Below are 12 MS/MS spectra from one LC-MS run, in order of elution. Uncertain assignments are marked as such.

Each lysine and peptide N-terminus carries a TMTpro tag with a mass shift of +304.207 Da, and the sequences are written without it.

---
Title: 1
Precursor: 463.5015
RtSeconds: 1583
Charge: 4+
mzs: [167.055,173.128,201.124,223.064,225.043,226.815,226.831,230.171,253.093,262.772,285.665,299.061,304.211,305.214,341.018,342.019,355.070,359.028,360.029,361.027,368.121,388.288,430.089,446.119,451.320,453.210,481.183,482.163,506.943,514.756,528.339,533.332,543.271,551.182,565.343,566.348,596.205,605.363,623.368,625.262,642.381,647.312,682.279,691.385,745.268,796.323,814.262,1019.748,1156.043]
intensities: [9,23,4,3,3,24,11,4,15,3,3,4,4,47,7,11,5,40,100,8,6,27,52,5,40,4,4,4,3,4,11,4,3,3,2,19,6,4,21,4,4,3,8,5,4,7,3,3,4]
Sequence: unassigned

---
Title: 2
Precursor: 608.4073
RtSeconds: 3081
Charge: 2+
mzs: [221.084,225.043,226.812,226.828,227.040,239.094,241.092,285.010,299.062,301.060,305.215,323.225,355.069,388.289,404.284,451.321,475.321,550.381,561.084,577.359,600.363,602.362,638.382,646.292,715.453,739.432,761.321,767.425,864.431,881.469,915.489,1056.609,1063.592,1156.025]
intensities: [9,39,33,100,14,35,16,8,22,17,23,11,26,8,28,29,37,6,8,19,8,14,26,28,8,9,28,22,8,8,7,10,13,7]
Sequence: unidentified

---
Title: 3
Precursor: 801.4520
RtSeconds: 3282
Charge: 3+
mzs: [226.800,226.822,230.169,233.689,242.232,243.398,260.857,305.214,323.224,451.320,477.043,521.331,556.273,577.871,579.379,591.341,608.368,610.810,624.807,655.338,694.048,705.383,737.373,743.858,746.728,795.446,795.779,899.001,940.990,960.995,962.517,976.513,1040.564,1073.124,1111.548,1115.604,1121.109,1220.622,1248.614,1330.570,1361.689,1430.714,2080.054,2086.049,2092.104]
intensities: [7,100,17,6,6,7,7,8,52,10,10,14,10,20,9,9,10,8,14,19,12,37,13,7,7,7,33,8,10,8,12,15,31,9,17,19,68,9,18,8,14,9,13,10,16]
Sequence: no peptide assigned

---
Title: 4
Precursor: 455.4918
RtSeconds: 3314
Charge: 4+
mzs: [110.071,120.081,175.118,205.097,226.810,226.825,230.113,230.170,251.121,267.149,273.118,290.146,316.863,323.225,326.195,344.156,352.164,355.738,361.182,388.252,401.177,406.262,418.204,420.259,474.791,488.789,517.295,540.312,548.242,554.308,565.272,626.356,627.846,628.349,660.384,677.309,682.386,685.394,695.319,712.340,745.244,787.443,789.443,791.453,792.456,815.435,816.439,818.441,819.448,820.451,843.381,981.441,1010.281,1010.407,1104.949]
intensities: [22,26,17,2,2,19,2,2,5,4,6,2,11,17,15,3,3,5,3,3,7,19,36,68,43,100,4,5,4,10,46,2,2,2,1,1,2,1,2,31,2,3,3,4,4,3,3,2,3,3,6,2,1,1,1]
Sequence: unidentified

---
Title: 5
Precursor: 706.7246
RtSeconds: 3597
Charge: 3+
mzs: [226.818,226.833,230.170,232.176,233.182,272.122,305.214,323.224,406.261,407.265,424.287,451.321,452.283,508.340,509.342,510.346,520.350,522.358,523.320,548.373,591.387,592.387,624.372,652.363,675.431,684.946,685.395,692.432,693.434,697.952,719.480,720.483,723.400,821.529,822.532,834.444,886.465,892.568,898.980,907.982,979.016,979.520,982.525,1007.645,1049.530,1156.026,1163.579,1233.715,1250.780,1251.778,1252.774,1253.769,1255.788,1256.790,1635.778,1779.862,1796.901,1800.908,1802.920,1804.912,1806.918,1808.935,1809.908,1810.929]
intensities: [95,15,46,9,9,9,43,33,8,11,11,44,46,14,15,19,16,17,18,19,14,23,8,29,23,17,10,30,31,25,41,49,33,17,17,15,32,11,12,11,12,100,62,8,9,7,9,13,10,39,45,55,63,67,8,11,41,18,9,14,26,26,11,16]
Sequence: unassigned

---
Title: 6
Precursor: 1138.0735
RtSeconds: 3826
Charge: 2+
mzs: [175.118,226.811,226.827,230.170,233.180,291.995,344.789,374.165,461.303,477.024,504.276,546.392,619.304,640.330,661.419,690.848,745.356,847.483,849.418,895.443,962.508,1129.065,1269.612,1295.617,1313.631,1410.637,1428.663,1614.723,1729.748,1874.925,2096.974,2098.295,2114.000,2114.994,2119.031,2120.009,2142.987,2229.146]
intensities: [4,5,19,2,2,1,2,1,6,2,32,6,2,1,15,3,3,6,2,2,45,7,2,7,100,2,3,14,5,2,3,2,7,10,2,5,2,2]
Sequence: unknown

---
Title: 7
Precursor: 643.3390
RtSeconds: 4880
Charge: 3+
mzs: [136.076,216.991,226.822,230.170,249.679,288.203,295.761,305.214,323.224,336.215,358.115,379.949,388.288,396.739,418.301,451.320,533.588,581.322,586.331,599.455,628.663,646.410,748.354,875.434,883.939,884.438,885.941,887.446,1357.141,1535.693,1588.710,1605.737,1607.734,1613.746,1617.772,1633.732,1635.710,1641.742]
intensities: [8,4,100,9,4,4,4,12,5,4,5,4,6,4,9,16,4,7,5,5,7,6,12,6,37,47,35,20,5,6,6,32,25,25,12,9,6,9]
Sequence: no peptide assigned

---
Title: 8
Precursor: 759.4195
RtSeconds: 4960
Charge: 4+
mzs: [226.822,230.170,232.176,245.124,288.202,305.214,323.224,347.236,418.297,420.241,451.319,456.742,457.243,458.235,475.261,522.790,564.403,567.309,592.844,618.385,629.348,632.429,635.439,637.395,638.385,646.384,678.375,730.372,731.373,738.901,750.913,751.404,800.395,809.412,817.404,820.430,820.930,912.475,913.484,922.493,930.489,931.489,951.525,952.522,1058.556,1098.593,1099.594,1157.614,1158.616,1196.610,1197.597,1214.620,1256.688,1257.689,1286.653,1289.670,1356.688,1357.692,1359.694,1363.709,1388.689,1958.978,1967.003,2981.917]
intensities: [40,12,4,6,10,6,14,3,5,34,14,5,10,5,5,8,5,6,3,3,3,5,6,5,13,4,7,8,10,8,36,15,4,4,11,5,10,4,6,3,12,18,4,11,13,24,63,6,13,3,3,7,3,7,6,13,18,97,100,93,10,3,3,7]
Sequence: no peptide assigned

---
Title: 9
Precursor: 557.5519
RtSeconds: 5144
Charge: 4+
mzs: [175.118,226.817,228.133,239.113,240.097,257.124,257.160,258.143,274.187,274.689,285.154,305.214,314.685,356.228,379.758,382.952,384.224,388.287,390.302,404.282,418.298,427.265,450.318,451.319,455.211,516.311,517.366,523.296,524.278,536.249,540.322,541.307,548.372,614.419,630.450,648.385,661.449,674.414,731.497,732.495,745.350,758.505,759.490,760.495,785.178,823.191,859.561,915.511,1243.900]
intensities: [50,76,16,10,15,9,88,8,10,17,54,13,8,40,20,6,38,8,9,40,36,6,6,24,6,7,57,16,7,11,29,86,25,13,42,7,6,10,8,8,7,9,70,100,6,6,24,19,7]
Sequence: ADEDSSATRMTPIPK
Chance of being right: 0.80
Peak identities: 274.69 is y2 2+; 305.21 is intact tag; 379.76 is y4 2+; 451.32 is y1; 548.37 is y2; 661.45 is y3; 758.51 is y4; 859.56 is y5

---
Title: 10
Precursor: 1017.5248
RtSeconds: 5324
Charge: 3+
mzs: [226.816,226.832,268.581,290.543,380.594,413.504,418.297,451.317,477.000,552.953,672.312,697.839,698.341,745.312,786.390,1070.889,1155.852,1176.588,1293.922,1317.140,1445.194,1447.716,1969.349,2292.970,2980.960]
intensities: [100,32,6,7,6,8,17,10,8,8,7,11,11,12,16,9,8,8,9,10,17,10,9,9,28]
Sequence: none found

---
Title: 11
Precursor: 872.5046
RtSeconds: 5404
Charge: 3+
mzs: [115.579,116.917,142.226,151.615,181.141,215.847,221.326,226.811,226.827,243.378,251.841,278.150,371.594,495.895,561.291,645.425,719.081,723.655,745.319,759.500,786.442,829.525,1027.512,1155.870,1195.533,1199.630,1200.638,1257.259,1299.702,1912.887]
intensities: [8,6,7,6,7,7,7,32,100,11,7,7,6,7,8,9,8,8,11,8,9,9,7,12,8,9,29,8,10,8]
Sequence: unassigned

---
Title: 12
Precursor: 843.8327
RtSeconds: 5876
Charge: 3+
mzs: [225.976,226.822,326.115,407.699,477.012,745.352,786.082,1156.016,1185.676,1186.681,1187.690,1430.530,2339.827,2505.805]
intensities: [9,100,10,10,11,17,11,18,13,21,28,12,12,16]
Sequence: unassigned

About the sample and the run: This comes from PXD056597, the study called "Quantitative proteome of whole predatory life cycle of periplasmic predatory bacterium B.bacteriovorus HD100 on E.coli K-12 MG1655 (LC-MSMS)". This one is from Bdellovibrio bacteriovorus HD100. The sample: strain: HD100 and K-12 MG1655; material: cell pellet; genotype: wild type; medium: Ca/HEPES buffer. The protease used was trypsin. The instrument used was Orbitrap Fusion Lumos.